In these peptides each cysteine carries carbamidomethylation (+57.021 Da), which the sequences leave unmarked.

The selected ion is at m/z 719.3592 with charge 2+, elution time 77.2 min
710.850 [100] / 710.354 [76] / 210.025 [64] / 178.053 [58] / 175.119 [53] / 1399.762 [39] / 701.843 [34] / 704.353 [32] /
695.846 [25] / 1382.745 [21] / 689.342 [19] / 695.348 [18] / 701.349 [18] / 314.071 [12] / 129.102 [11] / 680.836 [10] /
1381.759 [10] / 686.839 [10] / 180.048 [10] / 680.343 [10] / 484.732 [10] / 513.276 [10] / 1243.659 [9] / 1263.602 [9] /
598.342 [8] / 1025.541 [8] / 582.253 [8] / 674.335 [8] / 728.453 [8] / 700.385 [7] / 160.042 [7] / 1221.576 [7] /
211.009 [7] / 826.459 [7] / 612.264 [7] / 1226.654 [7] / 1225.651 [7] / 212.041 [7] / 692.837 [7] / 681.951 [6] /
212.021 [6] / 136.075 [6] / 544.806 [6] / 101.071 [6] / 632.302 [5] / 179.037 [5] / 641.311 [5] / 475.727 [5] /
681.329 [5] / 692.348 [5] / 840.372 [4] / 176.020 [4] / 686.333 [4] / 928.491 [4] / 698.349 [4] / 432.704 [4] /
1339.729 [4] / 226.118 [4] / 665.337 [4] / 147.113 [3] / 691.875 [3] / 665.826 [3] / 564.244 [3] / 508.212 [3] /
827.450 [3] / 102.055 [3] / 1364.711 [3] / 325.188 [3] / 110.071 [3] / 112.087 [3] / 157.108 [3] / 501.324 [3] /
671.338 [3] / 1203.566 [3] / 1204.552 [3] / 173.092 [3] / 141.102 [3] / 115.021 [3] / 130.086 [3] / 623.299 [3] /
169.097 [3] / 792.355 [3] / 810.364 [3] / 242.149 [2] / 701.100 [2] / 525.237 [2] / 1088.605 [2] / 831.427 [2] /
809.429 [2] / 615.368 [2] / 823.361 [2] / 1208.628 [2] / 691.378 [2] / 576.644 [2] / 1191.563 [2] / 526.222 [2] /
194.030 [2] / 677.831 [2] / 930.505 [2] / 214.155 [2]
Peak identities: nothing assigned
Peptide candidates: unknown

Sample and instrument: The study covers Homo sapiens and Mus musculus. The proteins underwent trypsin digestion. Acquired on Q Exactive.